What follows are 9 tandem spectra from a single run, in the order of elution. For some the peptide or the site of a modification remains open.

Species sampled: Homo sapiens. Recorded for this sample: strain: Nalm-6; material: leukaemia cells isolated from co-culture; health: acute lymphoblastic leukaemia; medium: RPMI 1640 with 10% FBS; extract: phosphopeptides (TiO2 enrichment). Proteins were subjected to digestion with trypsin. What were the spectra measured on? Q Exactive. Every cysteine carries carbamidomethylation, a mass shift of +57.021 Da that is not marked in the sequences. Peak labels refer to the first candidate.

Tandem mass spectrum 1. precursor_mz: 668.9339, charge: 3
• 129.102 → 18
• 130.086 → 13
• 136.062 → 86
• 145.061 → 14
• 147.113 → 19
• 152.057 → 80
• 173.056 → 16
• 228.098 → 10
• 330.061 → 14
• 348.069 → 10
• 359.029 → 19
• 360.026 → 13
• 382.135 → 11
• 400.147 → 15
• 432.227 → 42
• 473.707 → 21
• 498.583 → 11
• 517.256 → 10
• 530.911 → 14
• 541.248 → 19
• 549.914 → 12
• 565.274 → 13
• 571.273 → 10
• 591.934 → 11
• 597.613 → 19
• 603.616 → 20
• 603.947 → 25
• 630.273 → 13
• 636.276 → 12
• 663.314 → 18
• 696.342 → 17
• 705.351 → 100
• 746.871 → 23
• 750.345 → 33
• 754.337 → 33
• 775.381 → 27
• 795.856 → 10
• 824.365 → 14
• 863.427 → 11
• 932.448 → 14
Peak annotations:
mz,ion
147.11,y1 +K
432.23,y4 +PGM
663.31,y7 +GSS
750.35,y8 +S
863.43,y9 +L
754.34,y14^2
173.06,b2 +DG
129.10,y1-H2O
130.09,y1-NH3
932.45,y10-H3PO4
705.35,y14-H3PO4^2
795.86,y15-H3PO4^2
824.37,y16-H3PO4^2
400.15,b5-H3PO4
145.06,a2
636.28,p-H3PO4^3
Sequences that fit:
  DGSGT[Phospho]PSRHS[Phospho]LSGSSPGMK (confidence 0.70)
  DGSGT[Phospho]PS[Phospho]RHSLSGSSPGMK (confidence 0.25)
Localization is not certain.

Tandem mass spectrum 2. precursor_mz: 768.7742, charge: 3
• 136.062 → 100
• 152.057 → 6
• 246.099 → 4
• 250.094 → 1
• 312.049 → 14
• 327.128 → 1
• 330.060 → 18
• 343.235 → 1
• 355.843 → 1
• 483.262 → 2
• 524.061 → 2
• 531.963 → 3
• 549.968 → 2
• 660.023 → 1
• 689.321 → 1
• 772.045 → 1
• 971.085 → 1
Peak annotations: -
Sequences that fit: no confident match

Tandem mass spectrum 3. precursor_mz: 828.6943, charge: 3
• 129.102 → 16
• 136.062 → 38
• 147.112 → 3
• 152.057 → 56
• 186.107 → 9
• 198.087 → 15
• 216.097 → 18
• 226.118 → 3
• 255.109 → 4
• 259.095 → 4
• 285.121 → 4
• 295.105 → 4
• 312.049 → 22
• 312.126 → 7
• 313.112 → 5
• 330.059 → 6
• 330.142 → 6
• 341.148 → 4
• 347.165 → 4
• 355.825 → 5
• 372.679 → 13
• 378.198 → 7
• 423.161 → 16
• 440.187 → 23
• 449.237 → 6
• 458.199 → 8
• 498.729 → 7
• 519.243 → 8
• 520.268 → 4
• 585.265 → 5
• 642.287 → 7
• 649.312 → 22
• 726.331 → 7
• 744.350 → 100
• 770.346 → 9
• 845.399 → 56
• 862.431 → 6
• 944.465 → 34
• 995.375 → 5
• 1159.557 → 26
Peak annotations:
mz,ion
147.11,y1 +K
519.24,y4 +DQE
744.35,y6 +PQ
372.68,y6^2
845.40,y7 +T
944.47,y8 +V
1159.56,y10 +SQ
330.14,b4
458.20,b5 +Q
642.29,b7 +PS
129.10,y1-H2O
312.13,b4-H2O
313.11,b4-NH3
440.19,b5-H2O
198.09,int(SQ-H2O)
216.10,int(SQ)
226.12,int(QP)
341.15,int(PQD)
Sequences that fit:
  QGGSQPSSFS[Phospho]PGQSQVTPQDQEK (confidence 0.80)
  QGGSQPSS[Phospho]FSPGQSQVTPQDQEK (confidence 0.10)
Localization is not certain.

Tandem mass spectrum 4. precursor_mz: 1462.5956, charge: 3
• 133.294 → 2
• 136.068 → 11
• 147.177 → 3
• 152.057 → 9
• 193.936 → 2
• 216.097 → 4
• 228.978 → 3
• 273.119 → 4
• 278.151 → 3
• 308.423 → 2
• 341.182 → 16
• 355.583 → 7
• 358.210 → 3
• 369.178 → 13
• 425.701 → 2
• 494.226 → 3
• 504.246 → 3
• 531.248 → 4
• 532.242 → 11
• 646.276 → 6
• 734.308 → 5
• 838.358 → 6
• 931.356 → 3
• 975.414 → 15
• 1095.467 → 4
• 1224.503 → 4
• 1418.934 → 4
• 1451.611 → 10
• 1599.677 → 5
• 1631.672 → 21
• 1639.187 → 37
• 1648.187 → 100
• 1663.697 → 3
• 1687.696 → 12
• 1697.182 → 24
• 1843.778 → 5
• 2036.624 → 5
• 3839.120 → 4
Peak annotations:
mz,ion
278.15,y2 +MK
494.23,y4 +SE
838.36,y7 +SQE
1095.47,y9 +EQ
1224.50,y10 +E
1697.18,y29^2
216.10,b2 +QS
273.12,b3 +G
1599.68,y28-H3PO4^2
1648.19,y29-H3PO4^2
369.18,b4-NH3
531.25,b5-H2O
532.24,b5-NH3
646.28,b6-H2O
975.41,b9-H2O
Sequences that fit:
  QSGLYDSQNPPTVNNCAQDRES[Phospho]PDGSYTEEQSQESEMK (confidence 0.40)
  QSGLYDSQNPPTVNNCAQDRESPDGS[Phospho]YTEEQSQESEMK (confidence 0.10)
Localization is not certain.

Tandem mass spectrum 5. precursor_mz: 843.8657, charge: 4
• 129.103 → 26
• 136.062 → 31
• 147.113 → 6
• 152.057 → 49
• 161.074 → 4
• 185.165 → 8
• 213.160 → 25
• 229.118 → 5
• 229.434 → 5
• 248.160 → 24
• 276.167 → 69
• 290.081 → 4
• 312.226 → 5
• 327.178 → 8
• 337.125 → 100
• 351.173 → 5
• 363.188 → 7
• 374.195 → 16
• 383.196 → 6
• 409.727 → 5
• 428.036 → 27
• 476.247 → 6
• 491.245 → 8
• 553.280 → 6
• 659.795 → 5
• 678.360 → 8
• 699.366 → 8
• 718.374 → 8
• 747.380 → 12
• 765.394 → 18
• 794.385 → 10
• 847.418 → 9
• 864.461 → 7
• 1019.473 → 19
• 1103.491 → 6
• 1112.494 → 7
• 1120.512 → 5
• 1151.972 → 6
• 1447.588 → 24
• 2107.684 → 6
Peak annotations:
mz,ion
147.11,y1 +K
248.16,y2 +T
363.19,y3 +D
491.25,y4 +Q
718.37,y6 +NL
847.42,y7 +E
1019.47,y9 +GD
553.28,b6
129.10,y1-H2O
351.17,y6-NH3^2
1447.59,y13-H3PO4
1151.97,y21-H2O^2
161.07,a2
Sequences that fit:
  GMPPGLQGQSVSSGSSEIKS[Phospho]DDEGDENLQDTK (confidence 0.40)
  GMPPGLQGQSVS[Phospho]SGSSEIKSDDEGDENLQDTK (confidence 0.10)
  GMPPGLQGQS[Phospho]VSSGSSEIKSDDEGDENLQDTK (confidence 0.10)
  GMPPGLQGQSVSS[Phospho]GSSEIKSDDEGDENLQDTK (confidence 0.10)
Localization is not certain.

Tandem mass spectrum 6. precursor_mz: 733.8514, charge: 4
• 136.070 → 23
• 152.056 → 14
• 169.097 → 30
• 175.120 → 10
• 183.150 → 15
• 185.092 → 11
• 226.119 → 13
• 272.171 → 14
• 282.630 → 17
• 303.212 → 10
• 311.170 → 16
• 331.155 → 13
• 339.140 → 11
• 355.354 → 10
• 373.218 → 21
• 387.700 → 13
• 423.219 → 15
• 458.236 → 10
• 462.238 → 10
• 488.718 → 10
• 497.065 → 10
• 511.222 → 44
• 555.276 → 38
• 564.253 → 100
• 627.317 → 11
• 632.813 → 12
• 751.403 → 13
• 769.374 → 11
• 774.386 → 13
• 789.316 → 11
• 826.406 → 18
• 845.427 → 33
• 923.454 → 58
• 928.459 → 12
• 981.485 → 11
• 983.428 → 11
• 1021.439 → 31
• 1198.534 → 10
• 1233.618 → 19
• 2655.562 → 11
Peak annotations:
mz,ion
175.12,y1 +R
373.22,y3 +PT
1021.44,y9
511.22,y9^2
339.14,b4
564.25,b6 +PQ
282.63,b6^2
331.16,b7^2 +P
774.39,b8 +L
387.70,b8^2
845.43,b9 +A
423.22,b9^2
826.41,y8-H3PO4
923.45,y9-H3PO4
462.24,y9-H3PO4^2
1233.62,y12-H3PO4
928.46,b10-H2O
185.09,int(SP)
226.12,int(PQ)
311.17,int(PVN)
555.28,int(PLSQE)
Sequences that fit:
  HGGSPQPLATTPLSQEPVNPPSEAS[Phospho]PTR (confidence 0.75)
  HGGSPQPLATTPLSQEPVNPPS[Phospho]EASPTR (confidence 0.15)
Localization is not certain.

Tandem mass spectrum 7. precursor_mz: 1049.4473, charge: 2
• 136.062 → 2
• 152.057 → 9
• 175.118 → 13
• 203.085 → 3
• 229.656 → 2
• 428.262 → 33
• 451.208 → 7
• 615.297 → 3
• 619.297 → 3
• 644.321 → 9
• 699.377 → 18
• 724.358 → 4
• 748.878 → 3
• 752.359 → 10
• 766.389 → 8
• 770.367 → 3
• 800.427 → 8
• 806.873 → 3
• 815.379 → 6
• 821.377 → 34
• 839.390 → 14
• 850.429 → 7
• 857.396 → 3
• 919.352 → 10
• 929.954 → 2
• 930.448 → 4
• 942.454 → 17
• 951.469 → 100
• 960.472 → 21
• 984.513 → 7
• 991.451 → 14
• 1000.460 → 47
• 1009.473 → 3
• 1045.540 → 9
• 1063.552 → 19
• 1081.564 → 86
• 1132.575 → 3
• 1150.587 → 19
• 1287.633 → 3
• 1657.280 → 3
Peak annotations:
mz,ion
175.12,y1 +R
428.26,y4 +PGV
699.38,y7 +PSS
800.43,y8 +T
984.51,y10 +PS
1081.56,y11 +P
815.38,y15^2
203.09,b2 +AM
1063.55,y11-H2O
1150.59,y12-H3PO4
1287.63,y13-H3PO4
644.32,y13-H3PO4^2
766.39,y15-H3PO4^2
615.30,b6-H3PO4
752.36,b7-H3PO4
919.35,b8-H3PO4
1000.46,p-H3PO4^2
Sequences that fit:
  AMVS[Phospho]PFHS[Phospho]PPSTPSSPGVR (confidence 0.99)
Mods: phosphorylation on S4 and phosphorylation on S8; Elemental formula: C85H134N24O32P2S; Share of listed intensity explained: 53%; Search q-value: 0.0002

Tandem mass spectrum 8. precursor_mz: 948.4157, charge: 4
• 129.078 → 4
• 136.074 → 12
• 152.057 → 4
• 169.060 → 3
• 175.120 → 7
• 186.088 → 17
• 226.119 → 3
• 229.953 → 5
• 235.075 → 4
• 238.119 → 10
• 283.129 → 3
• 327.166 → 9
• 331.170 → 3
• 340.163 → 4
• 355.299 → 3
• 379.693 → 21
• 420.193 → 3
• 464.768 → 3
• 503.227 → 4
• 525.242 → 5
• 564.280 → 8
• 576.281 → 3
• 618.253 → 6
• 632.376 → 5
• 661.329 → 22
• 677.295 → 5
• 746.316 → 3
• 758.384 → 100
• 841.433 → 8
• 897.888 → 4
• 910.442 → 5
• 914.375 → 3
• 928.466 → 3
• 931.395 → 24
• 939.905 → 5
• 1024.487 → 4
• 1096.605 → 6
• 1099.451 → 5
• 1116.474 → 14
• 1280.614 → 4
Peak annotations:
mz,ion
175.12,y1 +R
564.28,y4 +PYE
661.33,y5 +P
331.17,y5^2
758.38,y6 +P
379.69,y6^2
186.09,b2 +GQ
340.16,b4 +PG
525.24,b6 +NA
931.40,b10
1116.47,b12 +GQ
841.43,y7-H3PO4
928.47,y8-H3PO4
169.06,b2-NH3
914.38,b10-NH3
1099.45,b12-NH3
226.12,int(QP)
235.08,int(SM[Oxidation])
327.17,int(PSAA)
503.23,int(PGNAY)
618.25,int(PGNAYD)
136.07,immonium Y
Sequences that fit:
  GQPGNAYDGAGQPSAAYLSM[Oxidation]SQGAVANANST[Phospho]PPPYER (confidence 0.60)
  GQPGNAYDGAGQPS[Phospho]AAYLSM[Oxidation]SQGAVANANSTPPPYER (confidence 0.10)
  GQPGNAYDGAGQPSAAYLSM[Oxidation]SQGAVANANS[Phospho]TPPPYER (confidence 0.10)
Localization is not certain.

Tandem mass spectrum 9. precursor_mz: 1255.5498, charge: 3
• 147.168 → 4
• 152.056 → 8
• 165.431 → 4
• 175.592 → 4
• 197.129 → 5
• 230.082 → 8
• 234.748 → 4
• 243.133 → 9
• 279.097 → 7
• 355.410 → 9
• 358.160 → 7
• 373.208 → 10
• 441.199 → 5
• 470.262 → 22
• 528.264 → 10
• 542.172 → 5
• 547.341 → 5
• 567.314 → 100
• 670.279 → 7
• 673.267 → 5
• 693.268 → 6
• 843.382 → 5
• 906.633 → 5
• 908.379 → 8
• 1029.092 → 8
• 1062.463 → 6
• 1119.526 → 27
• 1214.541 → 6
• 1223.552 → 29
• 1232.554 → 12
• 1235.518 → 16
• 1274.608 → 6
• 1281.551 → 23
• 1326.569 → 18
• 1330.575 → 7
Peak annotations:
mz,ion
373.21,y3 +PEK
470.26,y4 +P
567.31,y5 +P
908.38,y8 +SSS[Phospho]
1235.52,y11 +PTE
1330.58,y23^2
528.26,b5
843.38,b8 +EAD
1274.61,y12-H3PO4
197.13,int(VP)
243.13,int(LE)
279.10,int(DY)
358.16,int(LED)
441.20,int(PVED)
Sequences that fit:
  GLLEDEADYVVPVEDNDENYIHPTESSS[Phospho]PPPEK (confidence 0.60)
  GLLEDEADYVVPVEDNDENYIHPTES[Phospho]SSPPPEK (confidence 0.20)
  GLLEDEADYVVPVEDNDENYIHPTESS[Phospho]SPPPEK (confidence 0.10)
Localization is not certain.